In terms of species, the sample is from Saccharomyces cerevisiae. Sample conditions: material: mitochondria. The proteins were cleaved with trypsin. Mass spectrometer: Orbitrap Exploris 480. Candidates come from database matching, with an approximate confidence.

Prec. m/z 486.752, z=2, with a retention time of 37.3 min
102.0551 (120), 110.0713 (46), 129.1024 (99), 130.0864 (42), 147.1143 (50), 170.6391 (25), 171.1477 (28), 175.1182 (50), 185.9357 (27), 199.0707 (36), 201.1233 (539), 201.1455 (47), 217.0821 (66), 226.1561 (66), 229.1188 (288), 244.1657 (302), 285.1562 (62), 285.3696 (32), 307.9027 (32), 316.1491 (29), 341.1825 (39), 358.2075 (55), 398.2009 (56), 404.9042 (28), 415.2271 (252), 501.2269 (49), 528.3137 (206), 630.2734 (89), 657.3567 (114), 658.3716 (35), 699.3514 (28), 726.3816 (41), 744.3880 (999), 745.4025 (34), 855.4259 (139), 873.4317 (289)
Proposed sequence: VQ[Deamidated]SELGNPK [near certain]
Elemental formula: C41H69N11O16 | Theoretical neutral mass: 971.4924 Da | Backbone bonds with an ion: 8 of 8 | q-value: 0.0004 | Species: Saccharomyces cerevisiae | Precursor neutral mass: 971.489 Da
Fragment annotation:
102.0551 120 immonium E
110.0713 46 unassigned
129.1024 99 y1-H2O
130.0864 42 y1-NH3
147.1143 50 y1
170.6391 25 unassigned
171.1477 28 unassigned
175.1182 50 unassigned
185.9357 27 unassigned
199.0707 36 int(Q[Deamidated]S-H2O)
201.1233 539 a2
201.1455 47 unassigned
217.0821 66 int(Q[Deamidated]S)
226.1561 66 y2-H2O
229.1188 288 b2
244.1657 302 y2
285.1562 62 int(LGN)
285.3696 32 unassigned
307.9027 32 unassigned
316.1491 29 b3
341.1825 39 y3-NH3
358.2075 55 y3
398.2009 56 y4-NH3
404.9042 28 unassigned
415.2271 252 y4
501.2269 49 unassigned
528.3137 206 y5
630.2734 89 unassigned
657.3567 114 y6
658.3716 35 unassigned
699.3514 28 unassigned
726.3816 41 y7-H2O
744.3880 999 y7
745.4025 34 unassigned
855.4259 139 y8-H2O
873.4317 289 y8